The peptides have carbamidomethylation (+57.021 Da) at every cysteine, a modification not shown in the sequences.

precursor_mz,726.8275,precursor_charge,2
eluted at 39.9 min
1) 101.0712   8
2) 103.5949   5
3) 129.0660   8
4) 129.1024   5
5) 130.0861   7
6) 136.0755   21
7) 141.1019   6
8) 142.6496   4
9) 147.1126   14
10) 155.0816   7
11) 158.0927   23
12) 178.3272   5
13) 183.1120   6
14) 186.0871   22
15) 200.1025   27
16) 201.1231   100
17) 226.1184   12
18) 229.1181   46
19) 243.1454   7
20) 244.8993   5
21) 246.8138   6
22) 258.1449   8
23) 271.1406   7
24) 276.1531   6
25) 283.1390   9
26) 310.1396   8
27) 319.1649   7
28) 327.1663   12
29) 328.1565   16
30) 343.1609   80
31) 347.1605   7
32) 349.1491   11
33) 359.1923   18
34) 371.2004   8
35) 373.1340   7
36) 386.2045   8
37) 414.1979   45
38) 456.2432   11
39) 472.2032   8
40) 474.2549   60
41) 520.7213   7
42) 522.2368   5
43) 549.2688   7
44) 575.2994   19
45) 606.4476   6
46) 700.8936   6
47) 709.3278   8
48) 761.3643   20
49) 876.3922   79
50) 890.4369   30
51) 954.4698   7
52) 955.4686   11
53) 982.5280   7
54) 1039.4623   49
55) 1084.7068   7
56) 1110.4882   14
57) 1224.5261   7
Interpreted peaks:
| m/z | ion |
|---|---|
| 147.11 | y1 +K |
| 276.15 | y2 +E |
| 474.25 | y4 +PT |
| 575.30 | y5 +T |
| 761.36 | y7 +GE |
| 876.39 | y8 +N[Deamidated] |
| 1039.46 | y9 +Y |
| 1110.49 | y10 +A |
| 1224.53 | y11 +N |
| 229.12 | b2 +DI |
| 343.16 | b3 +N |
| 414.20 | b4 +A |
| 129.10 | y1-H2O |
| 130.09 | y1-NH3 |
| 258.14 | y2-H2O |
| 359.19 | y3-H2O |
| 456.24 | y4-H2O |
| 201.12 | a2 |
| 386.20 | a4 |
| 158.09 | internal-NA-CO |
| 186.09 | internal-NA |
| 349.15 | internal-NAY |
| 136.08 | Y immonium |
Putative IDs:
- DINAYN[Deamidated]GETPTEK: 99%
Molecular formula: C61H93N15O26; Calculated mass: 1451.6416 Da; Error: -0.8 ppm; Explained intensity: 69%; Bond coverage: 9 of 12; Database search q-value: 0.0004; Protein: Peroxiredoxin-6 (Prdx6, O08709); Position in protein: 85-97; Residues the ladder does not order: D1-I2, G7-E8, P10-T11

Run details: The sample material stems from Mus musculus. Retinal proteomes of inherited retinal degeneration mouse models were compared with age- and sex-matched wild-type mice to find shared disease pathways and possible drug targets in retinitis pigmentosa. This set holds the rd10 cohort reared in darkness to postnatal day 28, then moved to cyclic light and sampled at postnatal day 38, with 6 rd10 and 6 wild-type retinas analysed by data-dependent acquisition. Sample conditions: material: retina; genotype: wild type; health: healthy; time: postnatal day 38; setting: dark rearing to postnatal day 28, then cyclic light rearing for 9 days; sex: male. The protein sample was treated with trypsin for digestion. The measurements used Q Exactive as the mass spectrometer and HCD for fragmentation.